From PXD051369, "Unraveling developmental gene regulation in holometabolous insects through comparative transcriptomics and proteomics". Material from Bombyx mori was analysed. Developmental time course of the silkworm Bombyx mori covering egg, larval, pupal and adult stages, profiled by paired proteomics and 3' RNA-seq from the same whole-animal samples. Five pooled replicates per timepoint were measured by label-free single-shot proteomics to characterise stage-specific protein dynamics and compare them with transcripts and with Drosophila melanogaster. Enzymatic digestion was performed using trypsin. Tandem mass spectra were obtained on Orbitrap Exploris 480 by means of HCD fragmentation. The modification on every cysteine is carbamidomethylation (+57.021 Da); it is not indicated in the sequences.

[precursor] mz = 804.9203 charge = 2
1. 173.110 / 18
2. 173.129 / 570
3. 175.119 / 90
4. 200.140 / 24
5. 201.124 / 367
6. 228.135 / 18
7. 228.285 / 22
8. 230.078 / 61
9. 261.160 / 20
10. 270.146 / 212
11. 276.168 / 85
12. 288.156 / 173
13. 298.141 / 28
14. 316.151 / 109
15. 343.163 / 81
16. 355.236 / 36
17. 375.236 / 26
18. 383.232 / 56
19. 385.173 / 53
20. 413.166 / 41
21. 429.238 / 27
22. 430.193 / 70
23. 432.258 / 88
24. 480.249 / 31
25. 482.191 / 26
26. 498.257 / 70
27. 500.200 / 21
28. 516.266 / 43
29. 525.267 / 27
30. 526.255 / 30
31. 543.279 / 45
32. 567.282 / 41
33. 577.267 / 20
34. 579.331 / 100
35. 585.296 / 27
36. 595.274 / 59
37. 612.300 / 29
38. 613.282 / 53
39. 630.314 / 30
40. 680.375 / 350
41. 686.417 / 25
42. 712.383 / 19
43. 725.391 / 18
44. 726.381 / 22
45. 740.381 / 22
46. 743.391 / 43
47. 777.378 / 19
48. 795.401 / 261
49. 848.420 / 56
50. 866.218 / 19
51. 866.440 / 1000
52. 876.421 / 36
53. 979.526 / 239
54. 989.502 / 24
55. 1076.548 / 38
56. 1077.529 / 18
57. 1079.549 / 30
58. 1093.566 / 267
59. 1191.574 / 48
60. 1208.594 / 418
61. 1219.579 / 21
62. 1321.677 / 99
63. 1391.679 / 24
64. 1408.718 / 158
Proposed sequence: SLSLDNIADTFGVTR
Certainty: 0.99
Could also be: nothing close
Chemical formula: C69H113N19O25
Error: +6.6 ppm
Bonds covered: 13 of 14
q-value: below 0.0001
Species: Bombyx mori
Measured neutral mass: 1607.826 Da
Residues whose order the peaks leave open: S1-L2
Assignments:
* 173.129 = a2+
* 175.119 = y1+
* 200.140 = int(NI-CO)
* 201.124 = b2+
* 228.135 = int(NI)
* 230.078 = int(DN)
* 270.146 = b3-H2O+
* 276.168 = y2+
* 288.156 = b3+
* 298.141 = int(SLD-H2O)
* 316.151 = int(SLD)
* 343.163 = int(LDN)
* 375.236 = y3+
* 383.232 = b4-H2O+
* 429.238 = int(LSLD)
* 430.193 = int(SLDN)
* 432.258 = y4+
* 498.257 = b5-H2O+
* 516.266 = b5+
* 579.331 = y5+
* 612.300 = b6-H2O+
* 613.282 = b6-NH3+
* 630.314 = b6+
* 680.375 = y6+
* 725.391 = b7-H2O+
* 743.391 = b7+
* 795.401 = y7+
* 866.440 = y8+
* 979.526 = y9+
* 1076.548 = y10-NH3+
* 1093.566 = y10+
* 1191.574 = y11-NH3+
* 1208.594 = y11+
* 1321.677 = y12+
* 1391.679 = y13-NH3+
* 1408.718 = y13+